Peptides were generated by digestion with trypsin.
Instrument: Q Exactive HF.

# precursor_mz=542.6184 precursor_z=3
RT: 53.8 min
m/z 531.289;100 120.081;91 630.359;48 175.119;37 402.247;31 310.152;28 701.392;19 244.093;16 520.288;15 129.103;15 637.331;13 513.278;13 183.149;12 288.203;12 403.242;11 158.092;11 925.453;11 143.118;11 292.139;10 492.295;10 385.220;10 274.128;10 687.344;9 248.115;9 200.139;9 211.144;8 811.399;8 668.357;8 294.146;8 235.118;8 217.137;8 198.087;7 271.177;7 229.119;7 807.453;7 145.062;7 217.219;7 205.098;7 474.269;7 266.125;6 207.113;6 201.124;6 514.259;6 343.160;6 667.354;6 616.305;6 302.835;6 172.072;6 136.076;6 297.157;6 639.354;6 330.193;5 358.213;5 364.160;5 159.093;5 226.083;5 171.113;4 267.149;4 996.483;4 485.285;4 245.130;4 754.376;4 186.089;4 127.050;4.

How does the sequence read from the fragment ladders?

The precursor is at m/z 542.6184, its charge is 3+, and its neutral mass is 1624.833 Da.

Here is the y series, read from the C-terminus and starting from water plus a proton (19.018):
y1 175.119: +156.101 = R
y2 288.203: +113.084 = L/I
y3 402.247: +114.044 = N
y4 531.289: +129.042 = E
y5 630.359: +99.070 = V
y6 701.392: +71.033 = A
Mass difference, last y ion to MH+: 924.45 = a stretch that the mass alone does not identify

Reading the b ions from the N-terminus, with a proton (1.007) as the start:
b? 310.152: +309.145 = a stretch that the mass alone does not identify
b? 520.288: +210.136 = a gap that may be L/I + P (this step gives no order)
b? 667.354: +147.066 = F
b? 754.376: +87.022 = S
b? 811.399: +57.023 = G
b? 925.453: +114.054 = N
b? 996.483: +71.030 = A

That gives {309.145}{210.136}FSGNAVENLR; these steps do not settle the rest. Leu and Ile weigh the same, so both are written L.

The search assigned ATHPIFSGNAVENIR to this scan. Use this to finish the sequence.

ATH weighs 309.144, for the gap of 309.145.
PI weighs 210.137, for the gap of 210.136.
Calculated mass 1624.832 Da; observed 1624.833 Da.

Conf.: very strong, 99%
Ions assigned:
175.119: y1
288.203: y2
402.247: y3
531.289: y4
630.359: y5
701.392: y6
310.152: b3
520.288: b5
667.354: b6
754.376: b7
811.399: b8
925.453: b9
996.483: b10
158.092: y1-17
271.177: y2-17
385.220: y3-17
513.278: y4-18
514.259: y4-17
292.139: b3-18
492.295: a5
127.050: internal SG-18
143.118: internal AV-28
145.062: internal SG
171.113: internal AV
172.072: internal GN
183.149: internal PI-28
186.089: internal NA
201.124: internal VE-28
211.144: internal PI
226.083: internal EN-18
229.119: internal VE
235.118: internal HP
244.093: internal EN
343.160: internal VEN
358.213: internal PIF
616.305: internal PIFSGN
120.081: Imm-F